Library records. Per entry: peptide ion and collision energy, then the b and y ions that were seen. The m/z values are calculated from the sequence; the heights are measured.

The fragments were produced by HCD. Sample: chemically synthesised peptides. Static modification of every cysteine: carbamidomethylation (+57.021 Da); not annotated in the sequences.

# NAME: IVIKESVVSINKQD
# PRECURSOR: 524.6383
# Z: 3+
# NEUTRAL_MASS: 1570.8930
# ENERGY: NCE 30
	134.0448 ... 80 y1
	213.1598 ... 330 b2
	262.1034 ... 90 y2
	309.1663 ... 70 y5++
	326.2438 ... 30 b3
	352.6823 ... 50 y6++
	385.2445 ... 30 b7++
	390.1983 ... 210 y3
	402.2165 ... 50 y7++
	434.7787 ... 30 b8++
	454.3388 ... 20 b4
	478.2948 ... 20 b9++
	504.2412 ... 589 y4
	583.3813 ... 70 b5
	617.3253 ... 240 y5
	623.8355 ... 70 y11++
	670.4134 ... 230 b6
	680.3776 ... 290 y12++
	704.3574 ... 999 y6
	729.9117 ... 110 y13++
	769.4818 ... 669 b7
	803.4258 ... 190 y7
	868.5502 ... 130 b8
	955.5823 ... 80 b9
	1118.5688 ... 40 y10

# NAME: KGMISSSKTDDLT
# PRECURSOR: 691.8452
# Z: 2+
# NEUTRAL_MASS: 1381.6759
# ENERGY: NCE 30
	120.0655 ... 100 y1
	186.1237 ... 110 b2
	233.1496 ... 110 y2
	317.1642 ... 160 b3
	348.1765 ... 20 y3
	390.1927 ... 30 y7++
	430.2483 ... 400 b4
	460.7471 ... 40 b9++
	517.2803 ... 140 b5
	518.2606 ... 599 b10++
	564.2512 ... 20 y5
	575.7740 ... 999 b11++
	604.3123 ... 90 b6
	632.3161 ... 919 b12++
	691.3444 ... 370 b7
	779.3781 ... 60 y7
	819.4393 ... 190 b8
	866.4102 ... 90 y8
	920.4870 ... 60 b9
	953.4422 ... 320 y9
	1035.5139 ... 150 b10
	1066.5262 ... 130 y10
	1150.5409 ... 110 b11
	1197.5668 ... 70 y11
	1254.5883 ... 170 y12
	1263.6249 ... 30 b12

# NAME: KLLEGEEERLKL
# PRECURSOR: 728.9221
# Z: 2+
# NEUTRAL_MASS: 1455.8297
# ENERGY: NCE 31
	242.1863 ... 140 b2
	260.1969 ... 40 y2
	355.2704 ... 140 b3
	373.2809 ... 30 y3
	484.3130 ... 110 b4
	487.2693 ... 40 y8++
	529.3820 ... 70 y4
	542.7853 ... 50 b9++
	551.7906 ... 30 y9++
	599.3273 ... 40 b10++
	608.3326 ... 230 y10++
	658.4246 ... 120 y5
	663.3748 ... 420 b11++
	664.8746 ... 110 y11++
	670.3770 ... 40 b6
	787.4672 ... 110 y6
	916.5098 ... 90 y7
	928.4622 ... 40 b8
	973.5313 ... 749 y8
	1084.5634 ... 250 b9
	1102.5739 ... 779 y9
	1197.6473 ... 150 b10
	1215.6580 ... 999 y10
	1328.7421 ... 420 y11

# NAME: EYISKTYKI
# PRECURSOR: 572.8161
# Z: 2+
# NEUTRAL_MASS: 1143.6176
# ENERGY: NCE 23
	132.1019 ... 180 y1
	260.1969 ... 210 y2
	293.1132 ... 919 b2
	370.2211 ... 40 y6++
	406.1973 ... 190 b3
	423.2602 ... 70 y3
	426.7631 ... 320 y7++
	493.2293 ... 50 b4
	507.2687 ... 559 b8++
	508.2948 ... 390 y8++
	524.3079 ... 220 y4
	621.3243 ... 40 b5
	652.4028 ... 200 y5
	739.4349 ... 999 y6
	852.5189 ... 989 y7
	885.4352 ... 140 b7
	1013.5302 ... 170 b8
	1015.5823 ... 30 y8

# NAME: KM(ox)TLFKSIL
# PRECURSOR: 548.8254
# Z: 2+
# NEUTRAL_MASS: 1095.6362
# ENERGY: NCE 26
	132.1019 ... 130 y1
	245.1860 ... 180 y2
	276.1376 ... 160 b2
	332.2180 ... 90 y3
	383.2200 ... 40 b6++
	426.7360 ... 290 b7++
	460.3130 ... 50 y4
	483.2781 ... 999 b8++
	490.2694 ... 100 b4
	607.3813 ... 140 y5
	637.3378 ... 340 b5
	720.4655 ... 60 y6
	765.4327 ... 390 b6
	821.5131 ... 290 y7
	852.4648 ... 170 b7
	965.5488 ... 50 b8
	968.5485 ... 370 y8